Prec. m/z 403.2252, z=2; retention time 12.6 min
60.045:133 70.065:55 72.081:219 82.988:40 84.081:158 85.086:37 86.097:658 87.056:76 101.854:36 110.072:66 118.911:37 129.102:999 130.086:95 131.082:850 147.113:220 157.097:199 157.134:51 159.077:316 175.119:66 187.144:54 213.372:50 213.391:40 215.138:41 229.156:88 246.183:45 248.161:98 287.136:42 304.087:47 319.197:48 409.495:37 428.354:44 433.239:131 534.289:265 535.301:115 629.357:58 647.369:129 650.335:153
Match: SALTNATK [very high]
Elemental formula: C33H60N10O13
Calculated mass: 804.4341 Da
Precursor error: +2.1 ppm
Matched intensity: 76%
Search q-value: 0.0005
Order not fixed by the main ion series: S1-A2
Fragment assignments:
a1: 60.045
imm K-NH3: 84.081
imm K-NH3 iso1: 85.086
imm L/I: 86.097
imm N: 87.056
y1-H2O: 129.102
y1-NH3: 130.086
a2: 131.082
y1: 147.113
b2: 159.077
internal LT-CO: 187.144
internal LT: 215.138
y2: 248.161
internal TNA: 287.136
y3: 319.197
y4: 433.239
y5: 534.289
y6-H2O: 629.357
y6: 647.369

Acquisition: In terms of species, the sample is from Maribacter sp. MAR_2009_72. Experimental condition: strain: MAR_2009_72 (DSM 29384); material: cells; medium: HaHa_100V with 0.3 g/L casamino acids; treatment: galactose; dose: 2 g/L; time: harvest at OD600 0.25. Digested with trypsin. Precursors were fragmented using HCD; instrument: Q Exactive HF.